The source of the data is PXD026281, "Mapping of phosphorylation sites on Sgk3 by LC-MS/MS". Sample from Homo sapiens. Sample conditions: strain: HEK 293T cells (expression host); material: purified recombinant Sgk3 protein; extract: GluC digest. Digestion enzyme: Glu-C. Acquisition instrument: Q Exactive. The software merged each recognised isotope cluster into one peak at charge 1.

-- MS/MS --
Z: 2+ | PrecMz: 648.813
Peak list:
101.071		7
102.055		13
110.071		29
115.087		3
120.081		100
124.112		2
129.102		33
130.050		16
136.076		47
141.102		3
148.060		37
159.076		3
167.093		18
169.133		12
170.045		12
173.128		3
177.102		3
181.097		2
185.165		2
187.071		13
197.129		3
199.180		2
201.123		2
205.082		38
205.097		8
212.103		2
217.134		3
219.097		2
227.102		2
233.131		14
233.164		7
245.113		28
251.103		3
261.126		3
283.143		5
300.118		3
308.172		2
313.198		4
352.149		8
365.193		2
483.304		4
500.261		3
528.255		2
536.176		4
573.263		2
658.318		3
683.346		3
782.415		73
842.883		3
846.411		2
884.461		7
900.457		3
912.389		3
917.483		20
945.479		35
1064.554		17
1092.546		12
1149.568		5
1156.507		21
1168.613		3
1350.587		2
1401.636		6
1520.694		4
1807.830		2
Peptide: VGRLGPSDYFGE, secure
Modifications: none; Explained intensity: 66%; Backbone bonds with an ion: 6 of 11; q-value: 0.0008
Ions assigned: 102.06: imm E, 120.08: imm F, 129.10: a2, 130.05: y1-H2O, 136.08: imm Y, 148.06: y1, 177.10: int FG-CO, 187.07: y2-H2O, 205.08: y2, 205.10: int FG, 300.12: int PSD, 313.20: b3, 352.15: y3, 483.30: b5, 782.42: b8, 917.48: a9, 945.48: b9, 1064.55: a10, 1092.55: b10, 1149.57: b11